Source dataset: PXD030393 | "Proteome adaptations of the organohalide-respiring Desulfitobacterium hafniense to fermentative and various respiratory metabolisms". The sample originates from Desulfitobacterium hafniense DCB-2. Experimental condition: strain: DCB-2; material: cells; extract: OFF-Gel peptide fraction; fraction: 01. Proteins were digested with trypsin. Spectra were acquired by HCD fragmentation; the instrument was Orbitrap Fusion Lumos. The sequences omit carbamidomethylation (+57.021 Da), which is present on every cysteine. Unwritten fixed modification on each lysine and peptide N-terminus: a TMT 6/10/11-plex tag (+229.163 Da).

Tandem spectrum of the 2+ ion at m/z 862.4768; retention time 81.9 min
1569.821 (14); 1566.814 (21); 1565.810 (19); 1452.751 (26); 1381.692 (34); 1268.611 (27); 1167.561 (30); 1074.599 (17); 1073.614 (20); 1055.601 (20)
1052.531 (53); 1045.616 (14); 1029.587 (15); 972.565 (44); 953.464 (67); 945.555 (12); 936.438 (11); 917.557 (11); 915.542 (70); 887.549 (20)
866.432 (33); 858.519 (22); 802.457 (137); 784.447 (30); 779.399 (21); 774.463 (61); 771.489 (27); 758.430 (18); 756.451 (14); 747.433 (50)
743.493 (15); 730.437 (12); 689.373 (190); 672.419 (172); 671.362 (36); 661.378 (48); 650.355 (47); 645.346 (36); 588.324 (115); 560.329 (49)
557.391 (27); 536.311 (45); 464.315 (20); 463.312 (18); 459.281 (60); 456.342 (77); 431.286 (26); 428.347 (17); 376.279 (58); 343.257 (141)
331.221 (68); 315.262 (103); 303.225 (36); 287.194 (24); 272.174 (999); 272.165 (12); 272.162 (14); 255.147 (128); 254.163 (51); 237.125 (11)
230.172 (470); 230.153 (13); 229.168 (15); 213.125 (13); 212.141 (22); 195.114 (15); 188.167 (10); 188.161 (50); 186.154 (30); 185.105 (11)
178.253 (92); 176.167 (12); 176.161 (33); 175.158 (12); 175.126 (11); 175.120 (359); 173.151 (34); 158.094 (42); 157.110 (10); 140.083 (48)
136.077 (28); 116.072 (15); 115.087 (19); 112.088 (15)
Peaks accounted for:
* 376.28 = y(1)
* 536.31 = y(2)
* 650.36 = y(3)
* 779.40 = y(4)
* 866.43 = y(5)
* 953.46 = y(6)
* 1052.53 = y(7)
* 1167.56 = y(8)
* 1268.61 = y(9)
* 1381.69 = y(10)
* 343.26 = b(1)
* 456.34 = b(2)
* 557.39 = b(3)
* 672.42 = b(4)
* 771.49 = b(5)
* 858.52 = b(6)
* 945.56 = b(7)
* 1074.60 = b(8)
* 936.44 = y(6)-NH3
* 315.26 = a(1)
* 428.35 = a(2)
* 743.49 = a(5)
* 917.56 = a(7)
* 230.17 = tag ion
Call: LLTDVSSENCK (99%)
Calculated mass: 1722.9228 Da; Bond coverage: 10 of 10; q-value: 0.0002; Protein: Type I-B CRISPR-associated protein Cas8b/Csh1 (Dhaf_3939, B8FSG5); Residues: 26-36; Precursor neutral mass: 1722.939 Da
Probable co-eluting peptide: TQETLLGTYTDPR, 2+, precursor 862.46. Ions: y(1) 175.12, y(2) 272.17, b(2) 459.28, b(3) 588.32, b(4) 689.37, b(5) 802.46, b(6) 915.54, b(7) 972.57, b(8) 1073.61, b(11) 1452.75